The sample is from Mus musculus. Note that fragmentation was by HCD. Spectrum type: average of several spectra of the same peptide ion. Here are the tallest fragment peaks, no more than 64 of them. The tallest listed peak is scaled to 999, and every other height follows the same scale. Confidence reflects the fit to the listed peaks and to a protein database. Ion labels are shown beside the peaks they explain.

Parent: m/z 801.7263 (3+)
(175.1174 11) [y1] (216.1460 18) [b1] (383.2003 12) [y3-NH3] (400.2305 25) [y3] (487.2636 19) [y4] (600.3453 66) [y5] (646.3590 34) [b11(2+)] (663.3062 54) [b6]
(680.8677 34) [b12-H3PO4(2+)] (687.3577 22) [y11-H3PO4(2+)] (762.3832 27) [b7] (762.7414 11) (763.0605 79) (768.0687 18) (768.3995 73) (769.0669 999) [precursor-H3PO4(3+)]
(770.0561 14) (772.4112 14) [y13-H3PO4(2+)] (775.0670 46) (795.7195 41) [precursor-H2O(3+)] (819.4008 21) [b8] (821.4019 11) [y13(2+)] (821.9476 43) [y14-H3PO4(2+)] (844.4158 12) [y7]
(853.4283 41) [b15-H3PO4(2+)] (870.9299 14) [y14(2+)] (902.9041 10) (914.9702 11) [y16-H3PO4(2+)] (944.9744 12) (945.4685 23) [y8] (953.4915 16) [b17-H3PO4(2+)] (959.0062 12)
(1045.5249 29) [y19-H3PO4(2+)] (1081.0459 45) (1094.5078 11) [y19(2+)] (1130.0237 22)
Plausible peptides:
* (+144.10)-ASSSADVGISK(+144.10)S(+79.97)TEDLSPQR | 75%
* (+144.10)-ASSSADVGIS(+79.97)K(+144.10)STEDLSPQR | 20%
Source protein: Erbin (Erbin, Q80TH2) | Organism: Mus musculus